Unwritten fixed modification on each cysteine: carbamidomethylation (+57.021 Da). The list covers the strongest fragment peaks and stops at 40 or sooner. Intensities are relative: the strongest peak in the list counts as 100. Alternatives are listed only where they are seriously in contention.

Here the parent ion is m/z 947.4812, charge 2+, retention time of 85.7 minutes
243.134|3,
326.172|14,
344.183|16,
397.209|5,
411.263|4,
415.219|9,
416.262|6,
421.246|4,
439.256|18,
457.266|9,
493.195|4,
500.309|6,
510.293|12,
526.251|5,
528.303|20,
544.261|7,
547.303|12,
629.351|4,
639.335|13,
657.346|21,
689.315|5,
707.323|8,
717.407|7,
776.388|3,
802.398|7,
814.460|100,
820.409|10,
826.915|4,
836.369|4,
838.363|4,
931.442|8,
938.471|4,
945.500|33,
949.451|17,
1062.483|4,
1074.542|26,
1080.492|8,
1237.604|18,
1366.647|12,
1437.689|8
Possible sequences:
1. EITLAEYEMPGLMQLR (0.99)
Modifications: none | Elemental formula: C83H136N20O26S2 | Mass error: +5.4 ppm | Share of listed intensity explained: 89% | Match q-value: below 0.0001 | Order taken from the database: E1-I2, G11-L12, Q14-R16
Annotated peaks: 814.460 -> y(7), 945.500 -> y(8), 1074.542 -> y(9), 657.346 -> b(6), 528.303 -> b(5), 439.256 -> b(4)-H2O, 1237.604 -> y(10), 949.451 -> b(8), 344.183 -> b(3), 326.172 -> b(3)-H2O, 639.335 -> b(6)-H2O, 1366.647 -> y(11), 510.293 -> b(5)-H2O, 547.303 -> y(4), 820.409 -> b(7), 415.219 -> int TLAE, 457.266 -> b(4), 1080.492 -> b(9), 1437.689 -> y(12), 931.442 -> b(8)-H2O, 717.407 -> y(6), 802.398 -> b(7)-H2O, 500.309 -> a(5), 416.262 -> y(3), 1062.483 -> b(9)-H2O, 629.351 -> a(6), 938.471 -> precursor-H2O++, 493.195 -> int AEYE, 243.134 -> b(2)

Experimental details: The sample material stems from Adineta vaga. Digest: trypsin. Data were collected on timsTOF Pro.